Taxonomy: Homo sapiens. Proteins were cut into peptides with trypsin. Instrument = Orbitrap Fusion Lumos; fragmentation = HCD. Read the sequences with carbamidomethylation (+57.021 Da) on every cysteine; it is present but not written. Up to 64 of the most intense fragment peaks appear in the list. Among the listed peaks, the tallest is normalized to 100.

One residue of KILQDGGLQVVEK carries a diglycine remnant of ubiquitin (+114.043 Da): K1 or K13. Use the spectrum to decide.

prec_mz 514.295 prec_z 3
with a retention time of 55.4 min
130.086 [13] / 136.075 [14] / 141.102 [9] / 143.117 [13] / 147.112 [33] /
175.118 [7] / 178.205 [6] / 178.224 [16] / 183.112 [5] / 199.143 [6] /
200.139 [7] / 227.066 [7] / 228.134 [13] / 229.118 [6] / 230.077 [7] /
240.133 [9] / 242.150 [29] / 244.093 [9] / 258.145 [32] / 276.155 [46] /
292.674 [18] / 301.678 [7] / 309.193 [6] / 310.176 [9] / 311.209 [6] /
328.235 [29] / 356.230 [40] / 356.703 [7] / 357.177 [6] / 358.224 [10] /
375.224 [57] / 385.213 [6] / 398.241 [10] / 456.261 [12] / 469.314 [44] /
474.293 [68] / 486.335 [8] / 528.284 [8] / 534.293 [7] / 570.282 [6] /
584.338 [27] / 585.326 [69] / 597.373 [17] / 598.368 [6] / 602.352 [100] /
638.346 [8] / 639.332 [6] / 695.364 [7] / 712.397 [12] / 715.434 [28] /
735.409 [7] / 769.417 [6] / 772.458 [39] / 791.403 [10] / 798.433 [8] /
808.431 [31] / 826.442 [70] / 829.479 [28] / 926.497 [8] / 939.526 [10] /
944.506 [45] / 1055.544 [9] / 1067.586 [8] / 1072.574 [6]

Answer: K1 (K[+114.0429]ILQDGGLQVVEK). The assignment to K1 agrees with y4 at 474.293, y5 at 602.352 and b7 at 826.442, while the assignment to K13 does not.

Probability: 99%
Peak identities:
m/z 130.086: y1-17
m/z 147.112: y1
m/z 199.143: internal-VV
m/z 200.139: internal-QV-28
m/z 228.134: internal-QV
m/z 229.118: internal-VE
m/z 230.077: internal-DGG
m/z 242.150: internal-LQ
m/z 244.093: internal-QD
m/z 258.145: y2-18
m/z 276.155: y2
m/z 292.674: y5-18^2
m/z 301.678: y5^2
m/z 328.235: a2
m/z 356.230: b2
m/z 356.703: b5^2
m/z 357.177: internal-LQD
m/z 358.224: y6^2
m/z 375.224: y3
m/z 385.213: b6^2
m/z 398.241: internal-GLQV
m/z 469.314: b3
m/z 474.293: y4
m/z 534.293: b9^2
m/z 584.338: y5-18
m/z 585.326: y5-17
m/z 597.373: b4
m/z 602.352: y5
m/z 712.397: b5
m/z 715.434: y6
m/z 769.417: b6
m/z 772.458: y7
m/z 808.431: b7-18
m/z 826.442: b7
m/z 829.479: y8
m/z 926.497: y9-18
m/z 939.526: b8
m/z 944.506: y9
m/z 1055.544: y10-17
m/z 1067.586: b9
m/z 1072.574: y10